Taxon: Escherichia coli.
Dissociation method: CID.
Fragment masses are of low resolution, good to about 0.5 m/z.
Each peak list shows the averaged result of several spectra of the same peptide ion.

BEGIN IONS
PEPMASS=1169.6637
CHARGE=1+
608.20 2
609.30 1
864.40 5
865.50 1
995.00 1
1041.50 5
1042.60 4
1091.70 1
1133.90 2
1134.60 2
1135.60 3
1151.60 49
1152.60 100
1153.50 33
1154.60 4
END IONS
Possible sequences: {"QVIGQVAADLR": 0.60}
Annotated peaks: 1152.60 -> precursor-NH3+, 1151.60 -> precursor-H2O+, 864.40 -> b9-H2O+